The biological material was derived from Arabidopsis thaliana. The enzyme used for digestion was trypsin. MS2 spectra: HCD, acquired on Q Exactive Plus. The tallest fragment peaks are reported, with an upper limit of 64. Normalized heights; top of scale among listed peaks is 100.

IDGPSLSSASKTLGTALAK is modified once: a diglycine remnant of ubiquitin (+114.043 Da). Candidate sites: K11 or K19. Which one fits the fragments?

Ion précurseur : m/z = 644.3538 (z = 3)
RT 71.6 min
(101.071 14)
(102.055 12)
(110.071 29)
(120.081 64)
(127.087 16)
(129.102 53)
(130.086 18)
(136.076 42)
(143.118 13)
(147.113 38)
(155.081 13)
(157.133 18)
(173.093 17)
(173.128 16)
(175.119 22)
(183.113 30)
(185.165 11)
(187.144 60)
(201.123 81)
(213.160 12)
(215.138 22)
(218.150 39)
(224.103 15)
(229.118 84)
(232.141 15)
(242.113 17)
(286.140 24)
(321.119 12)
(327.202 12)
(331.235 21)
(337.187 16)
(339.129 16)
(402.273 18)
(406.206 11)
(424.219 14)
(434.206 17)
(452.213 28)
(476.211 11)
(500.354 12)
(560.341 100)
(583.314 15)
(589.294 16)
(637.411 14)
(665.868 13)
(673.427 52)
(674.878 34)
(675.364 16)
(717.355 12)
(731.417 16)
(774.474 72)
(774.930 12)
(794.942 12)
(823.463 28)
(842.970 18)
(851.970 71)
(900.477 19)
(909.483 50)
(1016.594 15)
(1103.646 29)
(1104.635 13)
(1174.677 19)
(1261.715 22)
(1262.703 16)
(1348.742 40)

It sits on K11: IDGPSLSSASK(+114.04)TLGTALAK. On the basis of y6 at 560.341, y7 at 673.427 and y8 at 774.474, the site that fits is K11, not K19.

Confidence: near certain
Fragment annotation: 147.113: y1, 218.150: y2, 331.235: y3, 402.273: y4, 560.341: y6, 673.427: y7, 774.474: y8, 1103.646: y10, 1174.677: y11, 1261.715: y12, 1348.742: y13, 674.878: y13++, 731.417: y14++, 774.930: y15++, 823.463: y16++, 851.970: y17++, 909.483: y18++, 229.118: b2, 286.140: b3, 583.314: b6, 129.102: y1-H2O, 130.086: y1-NH3, 665.868: y13-H2O++, 842.970: y17-H2O++, 900.477: y18-H2O++, 452.213: b5-H2O, 201.123: a2, 127.087: internal-GP-CO, 155.081: internal-GP, 173.093: internal-TA, 187.144: internal-TL-CO, 215.138: internal-TL, 224.103: internal-GPS-H2O, 242.113: internal-GPS